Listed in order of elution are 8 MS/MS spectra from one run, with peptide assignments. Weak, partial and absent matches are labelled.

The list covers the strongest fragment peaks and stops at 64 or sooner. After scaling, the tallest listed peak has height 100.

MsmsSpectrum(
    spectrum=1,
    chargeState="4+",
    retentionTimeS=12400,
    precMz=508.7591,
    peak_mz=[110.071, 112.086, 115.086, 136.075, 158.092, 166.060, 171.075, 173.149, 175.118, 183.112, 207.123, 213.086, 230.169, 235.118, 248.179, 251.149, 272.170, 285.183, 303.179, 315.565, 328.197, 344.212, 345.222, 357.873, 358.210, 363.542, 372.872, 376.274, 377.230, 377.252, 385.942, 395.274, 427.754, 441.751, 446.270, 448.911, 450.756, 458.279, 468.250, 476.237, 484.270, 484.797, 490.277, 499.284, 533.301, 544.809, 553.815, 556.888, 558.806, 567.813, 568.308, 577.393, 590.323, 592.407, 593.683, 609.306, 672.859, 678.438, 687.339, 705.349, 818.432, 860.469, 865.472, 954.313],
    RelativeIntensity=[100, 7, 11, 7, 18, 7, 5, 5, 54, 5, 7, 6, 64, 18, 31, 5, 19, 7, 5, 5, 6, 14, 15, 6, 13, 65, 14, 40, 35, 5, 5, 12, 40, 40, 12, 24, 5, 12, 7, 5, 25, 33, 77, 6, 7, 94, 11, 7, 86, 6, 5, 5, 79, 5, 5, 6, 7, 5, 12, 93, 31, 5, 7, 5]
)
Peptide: (tmt)-NAS(ph)IREPHLNGSTGLR picked at isotope +1
Assignment confidence: possible
Precursor neutral mass: 2031.007 Da (M+1 peak)
Marked peaks: y1 175.118, y3 345.222, y4 446.270, y5 533.301, y6 590.323, b1 344.212, y1-NH3 158.092, y3-NH3 328.197, y7-NH3 687.339, b3-H3PO4 484.270, b5-H3PO4++ 377.230, b6-H3PO4++ 441.751, b7-H3PO4++ 490.277, b8-H3PO4++ 558.806, int. PH-CO 207.123, int. PH 235.118, int. HL 251.149, Imm-H 110.071, Imm-R-NH3 112.086, whole tag 230.169

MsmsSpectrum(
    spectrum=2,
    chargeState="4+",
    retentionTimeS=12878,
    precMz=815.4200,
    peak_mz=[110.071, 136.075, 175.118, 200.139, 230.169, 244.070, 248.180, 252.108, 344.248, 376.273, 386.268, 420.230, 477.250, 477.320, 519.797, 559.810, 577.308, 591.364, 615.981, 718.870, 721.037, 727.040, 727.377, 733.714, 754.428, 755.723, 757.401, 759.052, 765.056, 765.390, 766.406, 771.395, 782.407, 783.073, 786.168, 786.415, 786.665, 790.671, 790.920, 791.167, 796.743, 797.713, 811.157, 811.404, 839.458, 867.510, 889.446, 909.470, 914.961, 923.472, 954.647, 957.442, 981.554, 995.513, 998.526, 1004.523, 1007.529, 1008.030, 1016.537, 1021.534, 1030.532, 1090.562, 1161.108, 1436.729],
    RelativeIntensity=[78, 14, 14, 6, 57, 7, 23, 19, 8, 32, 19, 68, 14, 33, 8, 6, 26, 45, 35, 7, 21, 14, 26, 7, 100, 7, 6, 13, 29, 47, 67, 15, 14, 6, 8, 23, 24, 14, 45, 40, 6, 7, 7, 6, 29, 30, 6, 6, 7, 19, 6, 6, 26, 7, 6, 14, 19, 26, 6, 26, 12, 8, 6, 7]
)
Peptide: (tmt)-RPSGPDGGLSPADRPSS(ph)PVHNIYNTK(tmt) picked at isotope +1
Assignment confidence: likely
Competing matches: (tmt)-RPSGPDGGLSPADRPS(ph)SPVHNIYNTK(tmt) picked at isotope +1 - unlikely
The doubt is over which residue is modified.
Precursor neutral mass: 3257.651 Da (M+1 peak)
Marked peaks under the best match: y1 376.273, y2 477.320, y3 591.364, y4 754.428, y5 867.510, y6 981.554, y7++ 559.810, b1 386.268, b6 839.458, b6++ 420.230, b8++ 477.250, b10++ 577.308, b13 1436.729, b13++ 718.870, b21+++ 797.713, y20-H3PO4++ 1161.108, b17-H3PO4++ 923.472, b19-H3PO4++ 1021.534, p-H3PO4++++ 790.671, int. HN 252.108, Imm-H 110.071, Imm-Y 136.075, whole tag 230.169, p-H3PO4++++ isotope 790.920, p-H3PO4++++ 2nd isotope 791.167

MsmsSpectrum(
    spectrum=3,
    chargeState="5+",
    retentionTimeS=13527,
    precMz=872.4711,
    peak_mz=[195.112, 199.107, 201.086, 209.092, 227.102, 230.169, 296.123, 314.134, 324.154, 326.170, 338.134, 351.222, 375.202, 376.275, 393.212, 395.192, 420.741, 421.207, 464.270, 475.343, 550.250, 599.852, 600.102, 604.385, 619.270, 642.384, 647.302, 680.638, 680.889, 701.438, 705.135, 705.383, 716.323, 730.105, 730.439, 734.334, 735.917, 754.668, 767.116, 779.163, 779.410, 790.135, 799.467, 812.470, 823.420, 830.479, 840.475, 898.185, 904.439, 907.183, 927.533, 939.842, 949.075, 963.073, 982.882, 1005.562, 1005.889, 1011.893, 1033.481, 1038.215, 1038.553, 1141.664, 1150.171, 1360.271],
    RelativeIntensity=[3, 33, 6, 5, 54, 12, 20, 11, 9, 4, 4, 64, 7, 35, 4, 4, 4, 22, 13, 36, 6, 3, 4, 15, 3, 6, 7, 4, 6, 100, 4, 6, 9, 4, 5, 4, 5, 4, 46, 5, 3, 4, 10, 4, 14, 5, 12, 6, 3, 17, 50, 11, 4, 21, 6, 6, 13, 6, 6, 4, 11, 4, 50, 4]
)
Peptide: (tmt)-LREPDEGSK(tmt)PK(tmt)PPPT(ph)PPPEPESVAEPEPEVK(tmt) picked at isotope +2
Assignment confidence: probable
Modified residues: a TMT 6/10/11-plex tag on the N-terminus, a TMT 6/10/11-plex tag on K9, a TMT 6/10/11-plex tag on K11, phosphorylation on T15 and a TMT 6/10/11-plex tag on K31
Theoretical neutral mass: 4355.3113 Da
Share of listed intensity explained: 72%
Precursor neutral mass: 4357.319 Da (M+2 peak)
Marked peaks: y1 376.275, y2 475.343, y3 604.385, y4 701.438, y4++ 351.222, y5 830.479, y6 927.533, y6++ 464.270, b5 840.475, b5++ 420.741, b9++ 735.917, b11++ 963.073, b11+++ 642.384, b19+++ 939.842, y5-H2O 812.470, b15-H3PO4++ 1150.171, b19-H3PO4++ 1360.271, int. PP 195.112, int. EP-CO 199.107, int. AE 201.086, int. EP-H2O 209.092, int. EP 227.102, int. PES-H2O 296.123, int. PES 314.134, int. PPE 324.154, int. PEV 326.170, int. PPPE 421.207, int. PPEPE 550.250, int. PPPEPE 647.302, whole tag 230.169

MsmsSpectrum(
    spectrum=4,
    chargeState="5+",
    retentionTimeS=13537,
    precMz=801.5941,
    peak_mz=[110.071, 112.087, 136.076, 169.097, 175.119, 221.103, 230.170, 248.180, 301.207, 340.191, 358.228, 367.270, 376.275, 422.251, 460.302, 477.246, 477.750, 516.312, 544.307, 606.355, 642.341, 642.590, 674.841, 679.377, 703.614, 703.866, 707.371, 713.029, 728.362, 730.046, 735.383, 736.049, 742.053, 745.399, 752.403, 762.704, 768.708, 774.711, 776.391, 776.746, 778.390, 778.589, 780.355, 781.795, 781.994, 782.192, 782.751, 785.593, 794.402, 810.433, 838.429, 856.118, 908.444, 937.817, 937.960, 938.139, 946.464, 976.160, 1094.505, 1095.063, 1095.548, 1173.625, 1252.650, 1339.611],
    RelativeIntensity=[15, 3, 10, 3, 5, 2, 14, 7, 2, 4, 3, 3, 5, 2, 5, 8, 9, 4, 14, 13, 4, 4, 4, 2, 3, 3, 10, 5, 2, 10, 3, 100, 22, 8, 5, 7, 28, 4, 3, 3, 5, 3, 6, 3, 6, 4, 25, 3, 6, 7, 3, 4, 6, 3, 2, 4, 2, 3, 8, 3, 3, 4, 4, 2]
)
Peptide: (tmt)-AGWYSNADSGTHT(ph)PK(tmt)SEADYDYEGEK(tmt)K(tmt) picked at isotope +1
Assignment confidence: probable
Modified residues: a TMT 6/10/11-plex tag on the N-terminus, phosphorylation on T13, a TMT 6/10/11-plex tag on K15, a TMT 6/10/11-plex tag on K26 and a TMT 6/10/11-plex tag on K27
Theoretical neutral mass: 4001.9132 Da
Share of listed intensity explained: 39%
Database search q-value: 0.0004
Precursor neutral mass: 4002.934 Da (M+1 peak)
Marked peaks: y1 376.275, y2++ 367.270, y4++ 460.302, y6++ 606.355, y8++ 745.399, y10++ 838.429, y12++ 946.464, y14++ 1173.625, y14+++ 782.751, b1 301.207, b2 358.228, b3 544.307, b4 707.371, b5 794.402, b6 908.444, b8 1094.505, b11 1339.611, y12-NH3++ 937.960, b5-H2O 776.391, b13-H3PO4++ 780.355, a3 516.312, a4 679.377, p-H3PO4^5 781.795, Imm-H 110.071, Imm-Y 136.076, whole tag 230.170, p-H3PO4^5 isotope 781.994, p-H3PO4^5 2nd isotope 782.192

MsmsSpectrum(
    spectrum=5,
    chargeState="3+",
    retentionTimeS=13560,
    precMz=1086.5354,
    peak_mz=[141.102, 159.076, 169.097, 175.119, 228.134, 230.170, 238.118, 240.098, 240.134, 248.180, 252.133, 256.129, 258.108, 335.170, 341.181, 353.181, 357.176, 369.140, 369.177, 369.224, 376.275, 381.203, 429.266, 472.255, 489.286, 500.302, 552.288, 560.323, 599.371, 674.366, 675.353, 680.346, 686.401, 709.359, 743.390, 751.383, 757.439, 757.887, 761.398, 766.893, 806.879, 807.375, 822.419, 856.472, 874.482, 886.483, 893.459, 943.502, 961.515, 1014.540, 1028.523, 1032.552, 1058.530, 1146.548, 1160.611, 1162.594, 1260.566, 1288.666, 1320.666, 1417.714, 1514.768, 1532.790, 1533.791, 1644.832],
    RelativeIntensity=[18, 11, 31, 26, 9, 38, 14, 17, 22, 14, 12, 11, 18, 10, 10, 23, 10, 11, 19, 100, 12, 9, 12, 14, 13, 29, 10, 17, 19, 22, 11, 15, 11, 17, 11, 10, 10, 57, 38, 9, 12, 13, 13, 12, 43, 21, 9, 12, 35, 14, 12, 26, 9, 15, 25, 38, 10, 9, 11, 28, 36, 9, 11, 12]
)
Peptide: (tmt)-TSAANSLSAQQEVQPPGTPTAAAAGAGGS(ph)PPR picked at isotope +1
Assignment confidence: confident
Modified residues: a TMT 6/10/11-plex tag on the N-terminus and phosphorylation on S29
Theoretical neutral mass: 3255.5724 Da
Share of listed intensity explained: 72%
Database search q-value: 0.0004
Precursor neutral mass: 3256.584 Da (M+1 peak)
Marked peaks: y1 175.119, y3 369.224, y14 1260.566, y18++ 806.879, b3 489.286, b4 560.323, b5 674.366, b6 761.398, b7 874.482, b8 961.515, b9 1032.552, b10 1160.611, b11 1288.666, b12 1417.714, b14 1644.832, y6-H3PO4 552.288, y8-H3PO4 680.346, y9-H3PO4 751.383, y10-H3PO4 822.419, y11-H3PO4 893.459, y14-H3PO4 1162.594, y16-H3PO4 1320.666, y17-H3PO4++ 709.359, y18-H3PO4 1514.768, y18-H3PO4++ 757.887, b6-H2O 743.390, b7-H2O 856.472, b8-H2O 943.502, b9-H2O 1014.540, int. SA 159.076, int. VQ 228.134, int. PGT-H2O 238.118, int. QE-H2O 240.098, int. PPG 252.133, int. PGT 256.129, int. QE 258.108, int. PTAA 341.181, int. PPGT 353.181, int. QEV 357.176, whole tag 230.170, y18++ isotope 807.375

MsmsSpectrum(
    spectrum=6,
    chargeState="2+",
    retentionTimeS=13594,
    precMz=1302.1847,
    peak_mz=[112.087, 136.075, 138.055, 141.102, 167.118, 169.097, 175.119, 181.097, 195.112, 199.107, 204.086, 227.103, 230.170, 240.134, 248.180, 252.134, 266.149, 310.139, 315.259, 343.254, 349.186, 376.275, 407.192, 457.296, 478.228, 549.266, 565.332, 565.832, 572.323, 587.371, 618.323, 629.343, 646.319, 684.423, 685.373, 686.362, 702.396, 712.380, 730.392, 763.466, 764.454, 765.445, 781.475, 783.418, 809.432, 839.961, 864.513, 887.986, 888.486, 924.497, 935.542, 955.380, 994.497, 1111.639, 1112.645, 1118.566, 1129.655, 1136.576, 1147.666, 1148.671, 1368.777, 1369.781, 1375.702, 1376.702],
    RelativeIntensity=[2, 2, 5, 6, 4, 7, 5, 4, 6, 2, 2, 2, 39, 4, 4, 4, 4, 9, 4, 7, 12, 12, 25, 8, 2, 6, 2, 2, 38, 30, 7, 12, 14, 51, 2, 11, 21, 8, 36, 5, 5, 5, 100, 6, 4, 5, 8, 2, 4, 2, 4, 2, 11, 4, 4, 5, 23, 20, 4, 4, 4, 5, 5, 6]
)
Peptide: (tmt)-LNDGTPPPDPAAPPAT(ph)PPPNK(tmt) picked at isotope +1
Assignment confidence: probable
Modified residues: a TMT 6/10/11-plex tag on the N-terminus, phosphorylation on T16 and a TMT 6/10/11-plex tag on K21
Theoretical neutral mass: 2601.3246 Da
Share of listed intensity explained: 81%
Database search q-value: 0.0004
Precursor neutral mass: 2602.355 Da (M+1 peak)
Marked peaks: y1 376.275, y3 587.371, y4 684.423, y5 781.475, b1 343.254, b2 457.296, b3 572.323, b4 629.343, b5 730.392, b7 924.497, b9 1136.576, b12 1375.702, y5-NH3 764.454, y6-H3PO4 864.513, y7-H3PO4 935.542, y9-H3PO4 1129.655, y12-H3PO4 1368.777, y16-H3PO4++ 887.986, b5-H2O 712.380, b6-H2O 809.432, b9-H2O 1118.566, a1 315.259, a5 702.396, int. PA-CO 141.102, int. PP-CO 167.118, int. PA 169.097, int. TP-H2O 181.097, int. PP 195.112, int. TP 199.107, int. PAA 240.134, int. APP 266.149, int. PPD 310.139, int. PPPD 407.192, int. PPDPA 478.228, int. PPDPAA 549.266, whole tag 230.170, y16-H3PO4++ isotope 888.486, y12-H3PO4 isotope 1369.781, b12 isotope 1376.702

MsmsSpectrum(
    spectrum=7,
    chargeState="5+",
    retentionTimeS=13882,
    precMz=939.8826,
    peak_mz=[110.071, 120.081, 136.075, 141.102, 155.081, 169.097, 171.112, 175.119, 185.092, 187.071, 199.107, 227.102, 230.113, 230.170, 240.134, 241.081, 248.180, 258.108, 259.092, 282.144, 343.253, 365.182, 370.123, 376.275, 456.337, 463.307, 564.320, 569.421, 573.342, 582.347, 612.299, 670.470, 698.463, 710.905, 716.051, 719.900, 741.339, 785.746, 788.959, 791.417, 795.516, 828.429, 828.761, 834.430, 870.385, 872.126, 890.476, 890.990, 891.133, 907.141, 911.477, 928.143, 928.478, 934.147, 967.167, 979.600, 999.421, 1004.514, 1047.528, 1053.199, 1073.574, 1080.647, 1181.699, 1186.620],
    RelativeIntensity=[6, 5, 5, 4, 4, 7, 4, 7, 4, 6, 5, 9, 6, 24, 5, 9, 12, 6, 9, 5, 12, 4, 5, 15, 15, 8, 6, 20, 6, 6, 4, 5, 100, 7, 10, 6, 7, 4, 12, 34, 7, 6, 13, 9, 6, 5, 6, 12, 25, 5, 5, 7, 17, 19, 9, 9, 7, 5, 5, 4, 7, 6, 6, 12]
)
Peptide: (tmt)-IIIEPPSTTQEEEVEGLEPEPVEEDRPLT(ph)REHLESK(tmt) picked at isotope +2
Assignment confidence: likely
Competing matches: (tmt)-IIIEPPSTTQEEEVEGLEPEPVEEDRPLTREHLES(ph)K(tmt) picked at isotope +2 - unlikely
The doubt is over which residue is modified.
Precursor neutral mass: 4694.377 Da (M+2 peak)
Marked peaks under the best match: y1 376.275, y2 463.307, y7++ 564.320, b1 343.253, b2 456.337, b3 569.421, b4 698.463, b5 795.516, b7 979.600, b8 1080.647, b9 1181.699, y10-H3PO4++ 710.905, y11-H3PO4++ 788.959, y16-H3PO4++ 1073.574, y18-H3PO4++ 1186.620, a4 670.470, int. PPS 282.144, int. PPSTTQ 612.299, Imm-H 110.071, whole tag 230.170

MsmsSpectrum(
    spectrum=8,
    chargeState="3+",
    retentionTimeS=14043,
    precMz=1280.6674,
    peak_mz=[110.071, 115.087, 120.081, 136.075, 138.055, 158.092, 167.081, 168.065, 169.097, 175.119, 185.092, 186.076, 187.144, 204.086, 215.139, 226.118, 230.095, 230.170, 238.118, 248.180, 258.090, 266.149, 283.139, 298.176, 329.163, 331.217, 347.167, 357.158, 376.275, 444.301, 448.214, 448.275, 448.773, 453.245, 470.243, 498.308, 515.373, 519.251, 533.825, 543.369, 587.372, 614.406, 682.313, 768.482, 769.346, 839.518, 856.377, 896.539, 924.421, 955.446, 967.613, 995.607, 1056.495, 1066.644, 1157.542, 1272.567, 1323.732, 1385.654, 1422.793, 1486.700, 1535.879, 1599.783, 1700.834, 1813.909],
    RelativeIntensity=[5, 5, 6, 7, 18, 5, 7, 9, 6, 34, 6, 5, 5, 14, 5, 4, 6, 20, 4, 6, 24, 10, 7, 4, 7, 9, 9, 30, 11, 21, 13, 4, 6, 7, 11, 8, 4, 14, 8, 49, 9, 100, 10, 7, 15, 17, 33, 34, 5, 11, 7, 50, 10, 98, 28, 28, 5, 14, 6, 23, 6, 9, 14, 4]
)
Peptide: (tmt)-TLVAPGAGVAPC(cam)VLSGSGTTITLTLDTTVSSYATGDR picked at isotope +1
Assignment confidence: confident
Modified residues: a TMT 6/10/11-plex tag on the N-terminus and carbamidomethylation on C12
Theoretical neutral mass: 3837.9873 Da
Share of listed intensity explained: 84%
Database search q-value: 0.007
Precursor neutral mass: 3838.980 Da (M+1 peak)
Marked peaks: y1 175.119, y3 347.167, y4 448.214, y5 519.251, y6 682.313, y7 769.346, y8 856.377, y9 955.446, y10 1056.495, y11 1157.542, y12 1272.567, y13 1385.654, y14 1486.700, y15 1599.783, y16 1700.834, y17 1813.909, b1 331.217, b2 444.301, b3 543.369, b4 614.406, b6 768.482, b7 839.518, b8 896.539, b9 995.607, b10 1066.644, b12 1323.732, b13 1422.793, b14 1535.879, y1-NH3 158.092, a3 515.373, a9 967.613, int. AP 169.097, int. TI-CO 187.144, int. TI 215.139, int. APG 226.118, int. PC(cam)-CO 230.095, int. PC(cam) 258.090, int. PGAG 283.139, int. PC(cam)V 357.158, int. PGAGVA 453.245, int. PC(cam)VL 470.243, Imm-Y 136.075, whole tag 230.170

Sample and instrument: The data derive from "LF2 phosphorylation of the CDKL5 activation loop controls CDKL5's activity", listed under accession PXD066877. The specimen is from Chlamydomonas reinhardtii. Experimental condition: method: TMT 6-plex, Q Exactive Plus. Enzyme: trypsin. Fragmentation was carried out by HCD.